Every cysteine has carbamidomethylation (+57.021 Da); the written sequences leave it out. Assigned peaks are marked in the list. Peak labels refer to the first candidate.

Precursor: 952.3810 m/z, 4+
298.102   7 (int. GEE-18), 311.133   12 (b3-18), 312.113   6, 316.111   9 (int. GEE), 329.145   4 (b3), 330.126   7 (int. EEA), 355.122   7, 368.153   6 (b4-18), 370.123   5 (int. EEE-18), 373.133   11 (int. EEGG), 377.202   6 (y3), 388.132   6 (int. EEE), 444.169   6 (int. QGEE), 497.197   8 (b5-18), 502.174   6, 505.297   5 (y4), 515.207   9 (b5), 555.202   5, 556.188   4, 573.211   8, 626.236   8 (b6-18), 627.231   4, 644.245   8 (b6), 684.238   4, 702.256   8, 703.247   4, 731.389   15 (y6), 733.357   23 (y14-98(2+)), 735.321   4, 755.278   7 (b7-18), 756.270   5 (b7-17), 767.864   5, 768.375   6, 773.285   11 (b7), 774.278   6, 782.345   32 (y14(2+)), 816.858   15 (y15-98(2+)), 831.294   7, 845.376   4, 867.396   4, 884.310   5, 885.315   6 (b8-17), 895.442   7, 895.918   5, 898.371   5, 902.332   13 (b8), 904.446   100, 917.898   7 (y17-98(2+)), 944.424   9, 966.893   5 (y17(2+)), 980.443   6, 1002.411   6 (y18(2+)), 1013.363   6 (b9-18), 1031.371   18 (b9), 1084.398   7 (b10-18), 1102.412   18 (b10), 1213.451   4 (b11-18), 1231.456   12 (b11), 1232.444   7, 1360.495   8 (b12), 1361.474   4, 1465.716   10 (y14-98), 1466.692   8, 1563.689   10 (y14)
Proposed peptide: EAQGEEEEEAEEGGEEAATTS[Phospho]PPAEEAAS[Phospho]PEKETK
ID confidence: 98%
Modified residues: phosphorylation on S21 and phosphorylation on S29; Chemical formula: C147H230N38O76P2; Backbone bonds with an ion: 15 of 34; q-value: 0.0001; Protein: Neurofilament heavy polypeptide (Nefh, P16884); Protein positions: 473-507; Taxon: Rattus norvegicus; Residues the ladder does not order: E1-Q3, G4-E5, G13-A17, T19-S21, P22-S29, P30-E31, E33-K35

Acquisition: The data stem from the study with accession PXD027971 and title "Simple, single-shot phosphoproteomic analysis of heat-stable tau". Species in the dataset: Macaca mulatta and Rattus norvegicus. Enzyme: trypsin. The mass spectrometer was Q Exactive.